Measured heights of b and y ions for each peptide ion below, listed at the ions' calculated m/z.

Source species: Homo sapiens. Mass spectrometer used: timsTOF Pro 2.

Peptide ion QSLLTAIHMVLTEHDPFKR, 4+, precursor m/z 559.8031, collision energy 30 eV
- 274.171:698 "y4²⁺"
- 515.259:698 "y8²⁺"
- 547.335:920 "y4"
- 621.336:524 "y10²⁺"
- 662.362:500 "y5"
- 755.385:1000 "y12²⁺"
- 799.421:357 "y6"
- 847.446:524 "y14²⁺"
- 897.970:397 "y15²⁺"

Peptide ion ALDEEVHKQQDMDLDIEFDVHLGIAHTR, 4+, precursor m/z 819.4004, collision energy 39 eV
- 452.759:1000 "y8²⁺"
- 502.293:892 "y9²⁺"
- 558.241:600 "b5"
- 647.307:783 "b11²⁺"
- 654.368:533 "y6"
- 657.309:442 "b6"
- 697.862:708 "y12²⁺"
- 754.404:633 "y13²⁺"
- 767.452:658 "y7"
- 770.341:550 "b13²⁺"
- 794.368:267 "b7"
- 868.460:975 "y15²⁺"
- 884.396:733 "b15²⁺"
- 922.463:308 "b8"
- 925.973:567 "y16²⁺"
- 1050.521:500 "b9"
- 1136.507:508 "b19²⁺"
- 1265.675:217 "y11"
- 1293.607:358 "b11"

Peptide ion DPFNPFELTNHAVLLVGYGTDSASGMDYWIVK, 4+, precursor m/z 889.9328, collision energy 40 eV
- 359.265:579 "y3"
- 360.155:1000 "b3"
- 474.198:524 "b4"
- 545.345:524 "y4"
- 549.768:510 "y9²⁺"
- 708.408:372 "y5"
- 741.854:979 "b13²⁺"
- 765.351:538 "y14²⁺"
- 798.396:917 "b14²⁺"
- 823.435:607 "y6"
- 847.362:931 "b7"
- 854.938:414 "b15²⁺"
- 904.473:786 "b16²⁺"
- 932.983:572 "b17²⁺"
- 954.475:276 "y7"
- 960.446:372 "b8"
- 1011.497:503 "y8"
- 1038.011:400 "y19²⁺"
- 1061.494:172 "b9"
- 1093.549:193 "b20²⁺"
- 1098.529:510 "y9"
- 1169.566:393 "y10"
- 1256.598:379 "y11"
- 1371.625:579 "y12"
- 1482.701:248 "b13"

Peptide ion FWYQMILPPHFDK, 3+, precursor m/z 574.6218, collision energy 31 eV
- 334.155:544 "b2"
- 370.690:637 "y6²⁺"
- 409.208:430 "y3"
- 427.232:383 "y7²⁺"
- 497.218:461 "b3"
- 546.267:378 "y4"
- 625.277:57 "b4"
- 643.320:368 "y5"
- 694.855:591 "y11²⁺"
- 740.373:1000 "y6"
- 756.317:575 "b5"
- 787.895:756 "y12²⁺"
- 853.457:332 "y7"
- 966.541:316 "y8"
- 982.486:124 "b7"
- 1097.581:264 "y9"
- 1225.640:212 "y10"

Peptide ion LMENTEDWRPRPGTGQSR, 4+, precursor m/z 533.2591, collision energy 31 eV
- 374.174:342 "b3"
- 478.257:1000 "y9²⁺"
- 548.279:261 "y5"
- 556.308:145 "y10²⁺"
- 605.300:226 "y6"
- 649.347:218 "y11²⁺"
- 702.353:282 "y7"
- 763.364:312 "b12²⁺"
- 771.382:329 "y13²⁺"
- 821.906:410 "y14²⁺"
- 870.910:457 "b15²⁺"
- 934.939:491 "b16²⁺"

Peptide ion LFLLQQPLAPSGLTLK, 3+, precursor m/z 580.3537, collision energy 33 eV
- 261.160:672 "b2"
- 374.244:129 "b3"
- 531.350:64 "y5"
- 615.386:76 "b5"
- 683.409:456 "y13²⁺"
- 715.435:1000 "y7"
- 743.445:158 "b6"
- 786.472:404 "y8"
- 996.609:661 "y10"

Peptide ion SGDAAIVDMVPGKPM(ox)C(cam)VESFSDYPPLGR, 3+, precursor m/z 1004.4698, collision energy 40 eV
- 331.125:102 "b4"
- 345.224:183 "y3"
- 402.162:541 "b5"
- 442.277:252 "y4"
- 515.246:519 "b6"
- 539.330:454 "y5"
- 614.314:630 "b7"
- 634.301:178 "y11²⁺"
- 702.393:292 "y6"
- 729.341:227 "b8"
- 817.420:111 "y7"
- 823.373:178 "b16²⁺"
- 860.382:392 "b9"
- 885.895:125 "y15²⁺"
- 904.452:172 "y8"
- 937.428:180 "b18²⁺"
- 959.450:548 "b10"
- 978.453:194 "y17²⁺"
- 980.944:154 "b19²⁺"
- 1026.979:1000 "y18²⁺"
- 1051.521:136 "y9"
- 1054.479:200 "b20²⁺"
- 1056.503:187 "b11"
- 1076.514:283 "y19²⁺"
- 1097.995:98 "b21²⁺"
- 1138.553:178 "y10"
- 1142.034:417 "y20²⁺"
- 1155.508:120 "b22²⁺"
- 1199.547:425 "y21²⁺"
- 1237.040:160 "b23²⁺"
- 1241.620:78 "b13"
- 1249.082:263 "y22²⁺"
- 1267.595:129 "y11"
- 1285.566:256 "b24²⁺"
- 1305.624:249 "y23²⁺"
- 1341.142:140 "y24²⁺"
- 1366.664:105 "y12"
- 1390.634:125 "b26²⁺"
- 1485.708:96 "b15"
- 1526.694:167 "y13"

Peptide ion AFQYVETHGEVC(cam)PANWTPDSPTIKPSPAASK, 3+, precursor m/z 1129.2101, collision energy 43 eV
- 510.235:1000 "b4"
- 592.338:604 "y12²⁺"
- 657.357:512 "y7"
- 698.378:372 "y14²⁺"
- 738.346:128 "b6"
- 748.901:500 "y15²⁺"
- 785.452:442 "y8"
- 841.941:308 "y16²⁺"
- 898.536:343 "y9"
- 945.417:762 "b16²⁺"
- 976.452:302 "b8"
- 983.007:326 "y19²⁺"
- 995.941:331 "b17²⁺"
- 1063.023:366 "y20²⁺"
- 1162.516:349 "b10"
- 1183.668:453 "y12"
- 1205.589:314 "y23²⁺"
- 1261.585:419 "b11"
- 1395.748:366 "y14"
- 1421.615:320 "b12"